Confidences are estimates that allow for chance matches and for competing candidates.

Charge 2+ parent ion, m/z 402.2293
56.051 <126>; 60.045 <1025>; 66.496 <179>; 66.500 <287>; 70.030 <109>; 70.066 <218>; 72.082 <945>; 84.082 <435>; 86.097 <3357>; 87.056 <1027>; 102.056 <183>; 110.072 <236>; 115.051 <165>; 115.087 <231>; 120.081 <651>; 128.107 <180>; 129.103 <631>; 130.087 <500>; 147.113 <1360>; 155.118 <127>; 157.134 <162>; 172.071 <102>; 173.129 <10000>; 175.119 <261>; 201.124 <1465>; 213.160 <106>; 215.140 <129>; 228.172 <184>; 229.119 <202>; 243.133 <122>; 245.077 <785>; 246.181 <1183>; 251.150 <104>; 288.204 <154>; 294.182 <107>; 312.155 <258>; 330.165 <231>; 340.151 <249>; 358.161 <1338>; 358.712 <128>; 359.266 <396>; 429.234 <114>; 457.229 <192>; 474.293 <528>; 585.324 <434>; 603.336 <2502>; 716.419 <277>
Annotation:
m/z 60.045: a(1)
m/z 72.082: Imm-V
m/z 84.082: Imm-K-NH3
m/z 86.097: Imm-L/I
m/z 102.056: Imm-E
m/z 129.103: y(1)-H2O
m/z 130.087: y(1)-NH3
m/z 147.113: y(1)
m/z 173.129: a(2)
m/z 201.124: b(2)
m/z 213.160: internal-IV
m/z 215.140: internal-LE-CO
m/z 228.172: y(2)-H2O
m/z 229.119: internal-DI
m/z 243.133: internal-LE
m/z 245.077: internal-ED
m/z 246.181: y(2)
m/z 312.155: b(3)-H2O
m/z 330.165: b(3)
m/z 340.151: internal-LED-H2O
m/z 358.161: internal-LED
m/z 358.712: y(6)++
m/z 359.266: y(3)
m/z 457.229: internal-EDIV
m/z 474.293: y(4)
m/z 585.324: y(5)-H2O
m/z 603.336: y(5)
m/z 716.419: y(6)
Likeliest peptide: SLEDIVK (prob. 99%)
Chemical formula: C35H62N8O13; Intensity explained: 87%; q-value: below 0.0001; Protein match: Superoxide dismutase (Pden_0518, A1AZD6); Residues: 53-59; Species: Paracoccus denitrificans; Order not shown by the fragments: none

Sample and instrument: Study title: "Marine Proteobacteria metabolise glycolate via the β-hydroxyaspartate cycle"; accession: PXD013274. The sample under study is from Paracoccus denitrificans PD1222. Sample details: strain: PD1222; material: cells; time: mid-exponential phase; extract: SDS lysate, tryptic peptides (SP3). Enzyme used for proteolysis: trypsin. Measurements were performed with Q Exactive as the instrument.